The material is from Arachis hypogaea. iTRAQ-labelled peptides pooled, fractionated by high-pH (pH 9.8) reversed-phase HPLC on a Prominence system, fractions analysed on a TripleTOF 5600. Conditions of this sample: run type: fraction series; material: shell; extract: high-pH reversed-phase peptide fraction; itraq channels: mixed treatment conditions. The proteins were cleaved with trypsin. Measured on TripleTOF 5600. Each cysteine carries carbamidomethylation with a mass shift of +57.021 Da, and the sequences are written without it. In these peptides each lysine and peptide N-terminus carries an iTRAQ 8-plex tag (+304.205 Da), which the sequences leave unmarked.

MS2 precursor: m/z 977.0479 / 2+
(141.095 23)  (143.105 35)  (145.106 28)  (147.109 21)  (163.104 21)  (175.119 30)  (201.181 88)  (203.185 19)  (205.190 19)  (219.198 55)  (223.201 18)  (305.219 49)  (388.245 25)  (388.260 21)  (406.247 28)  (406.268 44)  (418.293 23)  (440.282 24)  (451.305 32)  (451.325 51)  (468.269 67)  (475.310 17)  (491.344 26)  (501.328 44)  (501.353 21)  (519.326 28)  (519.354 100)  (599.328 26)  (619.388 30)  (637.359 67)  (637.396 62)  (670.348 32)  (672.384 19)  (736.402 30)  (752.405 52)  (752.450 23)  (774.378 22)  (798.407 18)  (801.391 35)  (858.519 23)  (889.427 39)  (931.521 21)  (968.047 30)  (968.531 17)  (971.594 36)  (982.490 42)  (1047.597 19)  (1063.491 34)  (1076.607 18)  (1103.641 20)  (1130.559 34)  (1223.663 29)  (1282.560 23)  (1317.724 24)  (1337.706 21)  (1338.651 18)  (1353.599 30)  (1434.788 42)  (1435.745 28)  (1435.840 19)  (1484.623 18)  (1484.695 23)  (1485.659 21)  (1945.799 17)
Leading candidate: TIPLEIMVN(+0.98)GEK
Assignment confidence: 99%
Modified residues: deamidation on N9 | Molecular formula: C73[13C]14H149N19[15N]2O26S | Explained intensity: 31% | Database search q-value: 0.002
Ion assignments:
451.325 → y1
637.396 → y3
752.405 → y4
982.490 → y6
1337.706 → y9
1434.788 → y10
406.268 → b1
519.354 → b2
858.519 → b5
971.594 → b6
619.388 → y3-H2O
501.328 → b2-H2O
491.344 → a2
968.047 → p-H2O²⁺
968.531 → p-NH3²⁺